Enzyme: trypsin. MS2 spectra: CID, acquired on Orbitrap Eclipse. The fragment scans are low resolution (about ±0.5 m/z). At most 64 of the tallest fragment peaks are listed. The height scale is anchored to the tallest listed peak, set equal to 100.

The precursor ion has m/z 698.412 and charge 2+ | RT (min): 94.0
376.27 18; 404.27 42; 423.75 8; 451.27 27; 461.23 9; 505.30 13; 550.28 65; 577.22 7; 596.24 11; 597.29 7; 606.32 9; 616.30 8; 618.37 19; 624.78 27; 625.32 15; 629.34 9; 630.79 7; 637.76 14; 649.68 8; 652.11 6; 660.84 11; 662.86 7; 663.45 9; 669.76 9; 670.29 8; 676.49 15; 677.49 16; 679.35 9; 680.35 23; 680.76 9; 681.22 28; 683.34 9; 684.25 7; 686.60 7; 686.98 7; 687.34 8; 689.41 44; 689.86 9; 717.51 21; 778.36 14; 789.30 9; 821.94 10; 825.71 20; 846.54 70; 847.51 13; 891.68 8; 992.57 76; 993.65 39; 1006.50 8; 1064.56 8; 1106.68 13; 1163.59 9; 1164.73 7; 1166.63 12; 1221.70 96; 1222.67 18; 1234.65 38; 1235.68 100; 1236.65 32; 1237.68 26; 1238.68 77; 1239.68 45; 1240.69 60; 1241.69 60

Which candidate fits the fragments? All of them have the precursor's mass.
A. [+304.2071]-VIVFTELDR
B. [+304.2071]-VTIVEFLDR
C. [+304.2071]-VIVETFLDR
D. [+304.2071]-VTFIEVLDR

B ([+304.2071]-VTIVEFLDR).

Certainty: 99%
Identified fragments: y_4 at 550.28 | y_5 at 679.35 | y_6 at 778.36 | y_7 at 891.68 | y_8 at 992.57 | b_1 at 404.27 | b_2 at 505.30 | b_3 at 618.37 | b_4 at 717.51 | b_5 at 846.54 | b_7 at 1106.68 | b_8 at 1221.70 | a_1 at 376.27 | p-H2O(2+) at 689.41 | b_5+i at 847.51 | b_8+i at 1222.67